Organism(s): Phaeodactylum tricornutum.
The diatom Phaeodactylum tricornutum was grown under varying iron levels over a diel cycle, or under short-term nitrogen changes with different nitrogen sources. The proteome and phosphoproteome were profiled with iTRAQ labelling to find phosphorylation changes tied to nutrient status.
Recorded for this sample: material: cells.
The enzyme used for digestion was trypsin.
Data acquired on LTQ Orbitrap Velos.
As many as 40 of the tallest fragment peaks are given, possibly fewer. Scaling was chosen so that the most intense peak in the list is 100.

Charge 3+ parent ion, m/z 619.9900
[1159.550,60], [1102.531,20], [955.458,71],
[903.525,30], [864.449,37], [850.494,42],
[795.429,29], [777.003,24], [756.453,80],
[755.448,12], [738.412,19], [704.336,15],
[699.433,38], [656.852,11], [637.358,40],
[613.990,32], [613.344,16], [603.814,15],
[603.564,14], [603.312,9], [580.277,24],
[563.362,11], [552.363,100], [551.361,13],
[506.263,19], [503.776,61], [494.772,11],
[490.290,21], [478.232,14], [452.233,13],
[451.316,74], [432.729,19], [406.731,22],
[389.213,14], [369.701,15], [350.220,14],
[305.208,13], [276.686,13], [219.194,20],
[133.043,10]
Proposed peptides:
#1 (itraq8)-NAFTGC(cam)FGFTK(itraq8) (fairly confident)
Modified residues: an iTRAQ 8-plex tag on the N-terminus, carbamidomethylation on C6 and an iTRAQ 8-plex tag on K11
Theoretical neutral mass: 1856.9705 Da
Precursor error: -12.0 ppm
Bonds covered: 9 of 10
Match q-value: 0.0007
Protein: Uncharacterized protein (PTTT1_LOCUS3640, A0A8J9X0G5)
Location: 21-31
Organism: Phaeodactylum tricornutum
Precursor neutral mass: 1856.948 Da
Ion assignments: 133.043 imm C(cam), 276.686 y2²⁺, 350.220 y3²⁺, 451.316 y1, 490.290 b2, 552.363 y2, 613.990 precursor-H2O³⁺, 637.358 b3, 699.433 y3, 738.412 b4, 756.453 y4, 795.429 b5, 903.525 y5, 955.458 b6, 1102.531 b7, 1159.550 b8